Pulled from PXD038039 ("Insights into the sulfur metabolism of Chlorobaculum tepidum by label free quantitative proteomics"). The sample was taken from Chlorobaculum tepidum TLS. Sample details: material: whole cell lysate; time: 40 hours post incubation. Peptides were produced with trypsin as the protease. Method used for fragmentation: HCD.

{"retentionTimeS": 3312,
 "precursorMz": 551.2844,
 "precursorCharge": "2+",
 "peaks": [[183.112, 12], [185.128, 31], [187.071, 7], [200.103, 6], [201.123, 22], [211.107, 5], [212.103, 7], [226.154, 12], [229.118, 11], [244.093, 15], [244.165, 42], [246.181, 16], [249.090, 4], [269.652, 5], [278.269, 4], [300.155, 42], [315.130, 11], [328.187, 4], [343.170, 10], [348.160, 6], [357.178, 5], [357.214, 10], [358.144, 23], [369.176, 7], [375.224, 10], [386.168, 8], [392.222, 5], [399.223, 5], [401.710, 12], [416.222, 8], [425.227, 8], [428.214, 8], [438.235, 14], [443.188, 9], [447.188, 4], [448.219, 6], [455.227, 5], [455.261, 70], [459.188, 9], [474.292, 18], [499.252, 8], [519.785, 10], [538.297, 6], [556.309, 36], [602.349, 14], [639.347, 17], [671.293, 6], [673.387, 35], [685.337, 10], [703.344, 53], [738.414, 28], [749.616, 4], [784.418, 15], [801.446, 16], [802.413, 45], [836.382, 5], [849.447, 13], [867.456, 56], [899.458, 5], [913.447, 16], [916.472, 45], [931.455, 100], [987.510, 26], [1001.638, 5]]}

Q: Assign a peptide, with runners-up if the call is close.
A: AVEVM(+15.99)TPNPK
Confidence: 99%
Other possibilities: none

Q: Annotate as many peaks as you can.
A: 931.455 y8 | 455.261 y4 | 867.456 y8-CH4SO | 703.344 y6 | 802.413 y7 | 244.165 y2 | 300.155 b3 | 556.309 y5 | 738.414 y7-CH4SO | 201.123 int VE-CO | 639.347 y6-CH4SO | 913.447 y8-H2O | 438.235 y4-NH3 | 401.710 y7++ | 226.154 y2-H2O | 229.118 int VE | 343.170 y6-H2O++ | 685.337 y6-H2O | 212.103 int PN | 348.160 int VM(+15.99)T | 538.297 y5-H2O | 211.107 int VE-H2O | 399.223 b4 | 269.652 y5-H2O++ | 249.090 int M(+15.99)T | 328.187 int VEV
Apparently also in the isolation window: LADQAQVEVK, charge 2, m/z 550.80; its peaks: 185.128 b2 | 246.181 y2 | 375.224 y3 | 428.214 b4 | 474.292 y4 | 499.252 b5 | 602.349 y5 | 673.387 y6 | 801.446 y7 | 916.472 y8 | 987.510 y9